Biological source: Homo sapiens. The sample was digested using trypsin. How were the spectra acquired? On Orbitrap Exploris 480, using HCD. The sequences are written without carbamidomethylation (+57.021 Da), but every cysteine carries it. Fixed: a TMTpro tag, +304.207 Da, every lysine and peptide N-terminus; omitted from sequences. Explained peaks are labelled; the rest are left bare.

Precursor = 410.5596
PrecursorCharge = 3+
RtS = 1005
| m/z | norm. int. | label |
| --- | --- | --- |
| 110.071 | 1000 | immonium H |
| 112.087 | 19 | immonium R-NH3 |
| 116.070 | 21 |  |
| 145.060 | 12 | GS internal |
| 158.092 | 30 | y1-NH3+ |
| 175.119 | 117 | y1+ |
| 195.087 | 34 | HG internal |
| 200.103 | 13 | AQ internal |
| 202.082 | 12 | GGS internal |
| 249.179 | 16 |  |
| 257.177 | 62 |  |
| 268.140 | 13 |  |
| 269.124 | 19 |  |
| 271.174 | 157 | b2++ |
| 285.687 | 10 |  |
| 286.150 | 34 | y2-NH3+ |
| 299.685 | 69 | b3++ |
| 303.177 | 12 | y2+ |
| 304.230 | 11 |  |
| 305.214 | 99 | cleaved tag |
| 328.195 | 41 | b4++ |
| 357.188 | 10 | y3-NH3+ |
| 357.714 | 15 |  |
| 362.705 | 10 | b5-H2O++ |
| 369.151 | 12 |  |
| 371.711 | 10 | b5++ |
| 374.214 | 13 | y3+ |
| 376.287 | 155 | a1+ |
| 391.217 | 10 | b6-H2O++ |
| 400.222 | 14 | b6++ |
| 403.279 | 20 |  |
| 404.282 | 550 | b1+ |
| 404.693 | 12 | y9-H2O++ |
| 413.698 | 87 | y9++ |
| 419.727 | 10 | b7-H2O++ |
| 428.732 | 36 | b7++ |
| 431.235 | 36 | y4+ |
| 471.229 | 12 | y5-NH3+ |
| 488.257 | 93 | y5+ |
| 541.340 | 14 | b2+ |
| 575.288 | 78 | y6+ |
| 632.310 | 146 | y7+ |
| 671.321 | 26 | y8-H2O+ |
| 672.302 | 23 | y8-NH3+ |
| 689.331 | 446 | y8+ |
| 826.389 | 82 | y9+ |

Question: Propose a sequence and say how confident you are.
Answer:
- VHGGSGGAQR - very high

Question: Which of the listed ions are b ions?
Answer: b1, b2, b3, b4, b5, b6 and b7.

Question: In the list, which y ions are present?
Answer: y1, y2, y3, y4, y5, y6, y7, y8 and y9.

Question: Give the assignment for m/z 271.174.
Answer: It is b2++ at m/z 271.174: the first 2 residues (VH), charge 2+.

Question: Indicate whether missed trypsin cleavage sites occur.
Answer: The peptide contains none.